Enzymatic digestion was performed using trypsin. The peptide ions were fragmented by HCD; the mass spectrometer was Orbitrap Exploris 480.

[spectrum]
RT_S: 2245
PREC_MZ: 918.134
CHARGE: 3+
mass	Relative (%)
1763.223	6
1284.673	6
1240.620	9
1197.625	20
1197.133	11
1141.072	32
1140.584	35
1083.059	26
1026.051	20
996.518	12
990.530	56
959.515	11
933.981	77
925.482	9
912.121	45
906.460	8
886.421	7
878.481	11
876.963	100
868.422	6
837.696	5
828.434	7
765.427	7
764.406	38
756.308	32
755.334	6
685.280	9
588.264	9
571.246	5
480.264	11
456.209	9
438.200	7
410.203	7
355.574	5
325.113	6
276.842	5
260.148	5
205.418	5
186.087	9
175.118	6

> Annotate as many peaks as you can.
| m/z | ion |
|---|---|
| 876.96 | y16(2+) |
| 933.98 | y17(2+) |
| 990.53 | y18(2+) |
| 912.12 | prec-18(3+) |
| 764.41 | y14(2+) |
| 1140.58 | y21(2+) |
| 756.31 | b8-17 |
| 1083.06 | y20(2+) |
| 1026.05 | y19(2+) |
| 1197.63 | y22(2+) 13C |
| 480.26 | y8(2+) |
| 1197.13 | y22(2+) |
| 959.52 | y8 |
| 456.21 | b5-17 |
| 1240.62 | y23(2+) |
| 588.26 | b6 |
| 186.09 | b2 |
| 925.48 | y17-17(2+) |
| 685.28 | b7-17 |
| 828.43 | y15(2+) |
| 886.42 | b9 |
| 175.12 | y1 |
| 868.42 | b9-18 |
| 755.33 | b8-18 |
| 571.25 | b6-17 |

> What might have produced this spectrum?
QGSSLDNAINPQPGTVVDTTVTRPER 99%

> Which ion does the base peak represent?
m/z 876.963 is identified as y16(2+), representing the last 16 residues (PQPGTVVDTTVTRPER), charge 2+.

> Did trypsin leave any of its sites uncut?
No missed cleavages.

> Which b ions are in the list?
b2, b6 and b9.

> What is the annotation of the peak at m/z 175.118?
Assignment for m/z 175.118: y1, i.e. the last residue (R), charge 1+.